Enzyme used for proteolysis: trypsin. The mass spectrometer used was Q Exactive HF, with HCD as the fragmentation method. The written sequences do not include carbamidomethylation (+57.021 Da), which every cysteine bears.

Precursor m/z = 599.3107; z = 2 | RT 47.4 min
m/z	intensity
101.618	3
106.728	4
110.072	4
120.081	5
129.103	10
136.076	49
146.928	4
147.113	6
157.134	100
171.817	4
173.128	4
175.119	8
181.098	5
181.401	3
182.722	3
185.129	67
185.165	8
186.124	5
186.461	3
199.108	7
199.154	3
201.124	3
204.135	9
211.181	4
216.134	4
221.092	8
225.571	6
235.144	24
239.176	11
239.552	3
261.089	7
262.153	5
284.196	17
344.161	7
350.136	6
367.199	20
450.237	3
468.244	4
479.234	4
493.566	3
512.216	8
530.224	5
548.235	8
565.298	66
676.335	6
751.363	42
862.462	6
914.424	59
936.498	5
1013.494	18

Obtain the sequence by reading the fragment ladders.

A neutral mass of 1196.607 Da follows from the precursor at m/z 599.3107 with charge 2+.

Reading from the C-terminal end, the y series starts at water plus a proton (19.018):
y1 147.113: +128.095 = K
y2 204.135: +57.022 = G
y3 367.199: +163.064 = Y
y4 468.244: +101.045 = T
y5 565.298: +97.054 = P
y(n) 751.363: +186.065 = a gap that fits W, or A + D, or E + G (order open)
y(n) 914.424: +163.061 = Y
y(n) 1013.494: +99.070 = V
Whole peptide (MH+) minus the last y ion: 184.12 = a gap that fits A + L/I (order open)

From a start of one proton (1.007), the b ions read from the N-terminal end:
b2 185.129: +184.122 = a gap that fits A + L/I (order open)
b3 284.196: +99.067 = V

The steps fix [gap 184.122]VY[gap 186.065]PTYGK, where a mass stands for residues that they leave open.

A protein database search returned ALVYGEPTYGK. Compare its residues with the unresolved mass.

- AL: calculated 184.121, observed 184.122
- GE: calculated 186.064, observed 186.065
Whole peptide: calculated 1196.608 Da, measured 1196.607.

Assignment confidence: high
Identified fragments: 147.113 -> y1 | 204.135 -> y2 | 367.199 -> y3 | 468.244 -> y4 | 565.298 -> y5 | 751.363 -> y7 | 914.424 -> y8 | 1013.494 -> y9 | 185.129 -> b2 | 284.196 -> b3 | 129.103 -> y1-H2O | 186.124 -> y2-H2O | 450.237 -> y4-H2O | 676.335 -> y6-H2O | 157.134 -> a2 | 181.098 -> PT-H2O internal | 199.108 -> PT internal | 221.092 -> YG internal | 350.136 -> YGE internal | 136.076 -> imm Y